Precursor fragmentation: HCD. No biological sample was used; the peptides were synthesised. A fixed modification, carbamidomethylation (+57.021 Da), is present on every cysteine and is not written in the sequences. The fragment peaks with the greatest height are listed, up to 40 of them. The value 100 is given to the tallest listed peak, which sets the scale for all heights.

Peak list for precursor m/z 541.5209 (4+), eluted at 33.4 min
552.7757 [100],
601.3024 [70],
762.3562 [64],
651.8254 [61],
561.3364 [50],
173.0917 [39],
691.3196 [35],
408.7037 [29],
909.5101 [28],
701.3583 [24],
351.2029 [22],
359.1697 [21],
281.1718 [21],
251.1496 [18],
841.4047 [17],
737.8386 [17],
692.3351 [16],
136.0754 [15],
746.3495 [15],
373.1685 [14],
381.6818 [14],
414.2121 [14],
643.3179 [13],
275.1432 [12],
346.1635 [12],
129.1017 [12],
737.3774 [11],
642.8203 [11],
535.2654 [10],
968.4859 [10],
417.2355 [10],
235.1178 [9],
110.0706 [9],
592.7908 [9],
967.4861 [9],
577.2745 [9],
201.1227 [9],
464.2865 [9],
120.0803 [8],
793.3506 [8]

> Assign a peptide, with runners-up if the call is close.
LHYYNAVTPHDYQPLGFK
Posterior probability: 99%

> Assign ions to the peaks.
immonium H	110.0706
immonium F	120.0803
y1-H2O	129.1017
immonium Y	136.0754
VT internal	201.1227
PH internal	235.1178
b2	251.1496
y5^2+	281.1718
b5^2+	346.1635
y3	351.2029
b6-NH3^2+	373.1685
b6^2+	381.6818
b3	414.2121
y4	464.2865
y9^2+	552.7757
y5	561.3364
b4	577.2745
y10-NH3^2+	592.7908
y10^2+	601.3024
y11-H2O^2+	642.8203
y11-NH3^2+	643.3179
y11^2+	651.8254
b5	691.3196
y12^2+	701.3583
b12^2+	737.8386
b6	762.3562
b13-NH3^2+	793.3506
y8	967.4861
y8 isotope	968.4859